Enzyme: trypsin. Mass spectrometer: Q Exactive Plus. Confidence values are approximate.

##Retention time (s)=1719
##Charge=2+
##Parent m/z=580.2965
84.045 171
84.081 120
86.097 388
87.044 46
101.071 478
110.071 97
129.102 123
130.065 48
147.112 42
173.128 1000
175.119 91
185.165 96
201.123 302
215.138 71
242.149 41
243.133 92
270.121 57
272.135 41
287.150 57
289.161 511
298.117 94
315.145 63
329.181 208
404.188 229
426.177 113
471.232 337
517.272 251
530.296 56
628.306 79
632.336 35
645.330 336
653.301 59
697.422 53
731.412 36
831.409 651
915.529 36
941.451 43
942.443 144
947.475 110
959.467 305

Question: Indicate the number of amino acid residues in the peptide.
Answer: It contains 9 residues.

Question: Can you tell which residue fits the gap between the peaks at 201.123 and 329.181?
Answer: It works out to 128.058, which fits glutamine (Q) (residue mass 128.059).

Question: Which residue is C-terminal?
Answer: Arginine, written R.

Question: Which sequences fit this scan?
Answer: {"SIQWQIDNR": "near certain"}

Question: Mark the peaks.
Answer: 84.045 [Imm-Q-NH3]; 86.097 [Imm-L/I]; 101.071 [Imm-Q]; 173.128 [a2]; 175.119 [y1]; 201.123 [b2]; 242.149 [int(IQ)]; 272.135 [y2-NH3]; 287.150 [int(QW-CO)]; 289.161 [y2]; 315.145 [int(QW)]; 329.181 [b3]; 404.188 [y3]; 471.232 [y7-H2O++]; 517.272 [y4]; 628.306 [y5-NH3]; 645.330 [y5]; 831.409 [y6]; 941.451 [y7-H2O]; 942.443 [y7-NH3]; 959.467 [y7]

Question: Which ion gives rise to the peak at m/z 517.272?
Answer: The peak at m/z 517.272 comes from y4, that is, the last 4 residues (IDNR), charge 1+.